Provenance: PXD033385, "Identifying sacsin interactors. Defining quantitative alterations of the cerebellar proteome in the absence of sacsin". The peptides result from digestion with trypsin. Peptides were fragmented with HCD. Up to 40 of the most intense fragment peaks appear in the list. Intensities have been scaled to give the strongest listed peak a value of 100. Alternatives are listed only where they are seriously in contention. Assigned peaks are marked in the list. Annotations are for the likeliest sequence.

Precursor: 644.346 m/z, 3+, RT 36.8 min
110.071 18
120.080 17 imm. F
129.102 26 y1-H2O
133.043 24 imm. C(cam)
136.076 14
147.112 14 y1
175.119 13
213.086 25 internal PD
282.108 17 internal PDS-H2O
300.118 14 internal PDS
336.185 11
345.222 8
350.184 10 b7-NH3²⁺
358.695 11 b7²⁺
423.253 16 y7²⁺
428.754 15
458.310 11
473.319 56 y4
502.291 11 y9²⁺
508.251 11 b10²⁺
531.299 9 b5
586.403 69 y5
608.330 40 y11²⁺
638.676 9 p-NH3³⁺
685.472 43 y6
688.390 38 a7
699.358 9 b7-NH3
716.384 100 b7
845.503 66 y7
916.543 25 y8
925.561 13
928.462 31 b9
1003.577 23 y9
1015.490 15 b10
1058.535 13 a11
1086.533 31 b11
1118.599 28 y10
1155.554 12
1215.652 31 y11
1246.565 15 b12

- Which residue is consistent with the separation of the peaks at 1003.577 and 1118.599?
  Gap of 115.022 observed, consistent with residue mass 115.027 for aspartate (D).

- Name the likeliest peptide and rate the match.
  {"GRVFANAPDSAC(cam)VIGLRK": "99%"}

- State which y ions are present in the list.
  y1, y4, y5, y6, y7, y8, y9, y10 and y11.

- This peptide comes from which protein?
  ATP-dependent 6-phosphofructokinase, liver type (Pfkl, P12382, Mus musculus), residues 697 to 714.